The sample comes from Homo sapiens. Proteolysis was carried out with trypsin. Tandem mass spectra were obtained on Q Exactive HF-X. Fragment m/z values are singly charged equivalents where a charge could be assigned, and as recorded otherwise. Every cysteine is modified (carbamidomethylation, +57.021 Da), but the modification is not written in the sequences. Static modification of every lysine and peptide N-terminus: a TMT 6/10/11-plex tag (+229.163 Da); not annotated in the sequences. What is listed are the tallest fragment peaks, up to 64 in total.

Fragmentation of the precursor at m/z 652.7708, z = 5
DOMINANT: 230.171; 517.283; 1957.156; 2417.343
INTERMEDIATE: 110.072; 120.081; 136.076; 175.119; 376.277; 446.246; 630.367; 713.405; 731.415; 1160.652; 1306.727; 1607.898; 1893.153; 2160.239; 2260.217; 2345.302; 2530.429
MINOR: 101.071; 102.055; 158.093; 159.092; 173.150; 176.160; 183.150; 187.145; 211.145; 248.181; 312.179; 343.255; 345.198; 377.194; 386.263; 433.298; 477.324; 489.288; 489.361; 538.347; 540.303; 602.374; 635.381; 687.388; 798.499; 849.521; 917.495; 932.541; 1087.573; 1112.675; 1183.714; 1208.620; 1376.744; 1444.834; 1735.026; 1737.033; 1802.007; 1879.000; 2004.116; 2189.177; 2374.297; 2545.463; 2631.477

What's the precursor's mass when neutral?
Computed: 3258.818 Da. Method: (m/z − 1.00728) × 5.

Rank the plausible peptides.
DTALTIAADKGHYKFCELLIHR
How sure: very strong

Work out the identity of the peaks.
y1: 175.12
y2: 312.18
y4: 538.35
y8: 1087.57
y9: 1444.83
y10: 1607.90
y15: 2345.30
b1: 345.20
b2: 446.25
b3: 517.28
b4: 630.37
b5: 731.42
y1-NH3: 158.09
y18-H2O++: 1306.73
b5-H2O: 713.41
a3: 489.29
a4: 602.37
imm E: 102.06
imm H: 110.07
imm F: 120.08
imm Y: 136.08
whole tag: 230.17

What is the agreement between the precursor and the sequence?
The computed m/z is 652.7704; the error is therefore +0.6 ppm.

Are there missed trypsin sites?
Yes; the enzyme missed 2, after K10 and K14.